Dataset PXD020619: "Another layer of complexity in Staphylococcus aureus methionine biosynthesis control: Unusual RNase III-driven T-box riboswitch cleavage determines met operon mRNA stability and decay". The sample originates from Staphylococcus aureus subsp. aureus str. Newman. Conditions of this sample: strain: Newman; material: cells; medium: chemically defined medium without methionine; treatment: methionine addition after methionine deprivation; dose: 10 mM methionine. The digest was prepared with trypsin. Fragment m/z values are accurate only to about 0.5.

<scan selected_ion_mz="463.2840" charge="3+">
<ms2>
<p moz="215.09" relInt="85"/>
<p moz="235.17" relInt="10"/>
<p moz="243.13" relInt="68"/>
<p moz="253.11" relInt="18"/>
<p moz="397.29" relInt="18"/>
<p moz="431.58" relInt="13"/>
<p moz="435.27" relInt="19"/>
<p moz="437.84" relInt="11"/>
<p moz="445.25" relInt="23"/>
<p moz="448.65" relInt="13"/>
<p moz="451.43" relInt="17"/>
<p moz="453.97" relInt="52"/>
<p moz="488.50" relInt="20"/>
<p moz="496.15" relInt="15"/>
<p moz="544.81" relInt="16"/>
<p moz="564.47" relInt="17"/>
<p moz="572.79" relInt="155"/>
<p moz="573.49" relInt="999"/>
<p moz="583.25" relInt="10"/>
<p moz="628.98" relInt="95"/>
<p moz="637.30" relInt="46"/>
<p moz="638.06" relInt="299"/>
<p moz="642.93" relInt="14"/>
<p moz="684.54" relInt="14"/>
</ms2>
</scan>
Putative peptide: LEGLITIK(+8)DIEK(+8) 99%
Chemical formula: C50[13C]12H110N10[15N]4O20 | Calculated monoisotopic mass: 1386.8305 Da | Mass error: -0.2 ppm | Intensity explained: 76% | Cleavages seen: 2 of 11 | Species: Staphylococcus aureus | Measured neutral mass: 1386.830 Da | Stretches of unproven order: G3-K12
Identified fragments:
- a2+, 215.09
- b2+, 243.13
- y10++, 573.49
- y11-H2O++, 628.98
- y11++, 638.06